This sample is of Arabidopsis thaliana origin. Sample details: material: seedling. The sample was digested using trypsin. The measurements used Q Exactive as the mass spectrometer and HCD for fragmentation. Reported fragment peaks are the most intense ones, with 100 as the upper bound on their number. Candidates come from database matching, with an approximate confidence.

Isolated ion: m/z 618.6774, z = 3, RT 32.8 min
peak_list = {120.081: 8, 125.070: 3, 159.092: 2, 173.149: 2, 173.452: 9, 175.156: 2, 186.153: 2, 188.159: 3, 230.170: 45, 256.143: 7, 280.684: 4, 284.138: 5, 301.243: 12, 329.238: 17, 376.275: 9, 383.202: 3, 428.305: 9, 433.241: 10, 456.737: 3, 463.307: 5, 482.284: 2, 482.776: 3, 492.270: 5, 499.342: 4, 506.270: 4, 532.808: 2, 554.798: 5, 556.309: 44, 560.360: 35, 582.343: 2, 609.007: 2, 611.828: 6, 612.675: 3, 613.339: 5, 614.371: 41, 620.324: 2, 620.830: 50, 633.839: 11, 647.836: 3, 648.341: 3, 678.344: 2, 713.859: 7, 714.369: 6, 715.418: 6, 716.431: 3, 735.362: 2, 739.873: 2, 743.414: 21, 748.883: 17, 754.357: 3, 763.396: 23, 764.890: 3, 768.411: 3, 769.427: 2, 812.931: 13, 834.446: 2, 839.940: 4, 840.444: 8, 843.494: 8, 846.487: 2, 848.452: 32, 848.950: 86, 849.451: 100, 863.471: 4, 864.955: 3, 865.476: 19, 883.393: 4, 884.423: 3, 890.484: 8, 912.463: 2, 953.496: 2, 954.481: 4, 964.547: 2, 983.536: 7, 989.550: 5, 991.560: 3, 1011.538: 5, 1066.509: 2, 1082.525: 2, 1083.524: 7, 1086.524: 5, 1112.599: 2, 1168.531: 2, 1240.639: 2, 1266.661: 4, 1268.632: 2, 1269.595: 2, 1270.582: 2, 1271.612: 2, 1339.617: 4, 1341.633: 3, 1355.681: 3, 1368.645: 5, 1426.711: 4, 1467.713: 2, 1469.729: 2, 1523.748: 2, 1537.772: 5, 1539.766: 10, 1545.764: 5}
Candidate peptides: no reliable match
Neutral mass: 1853.010 Da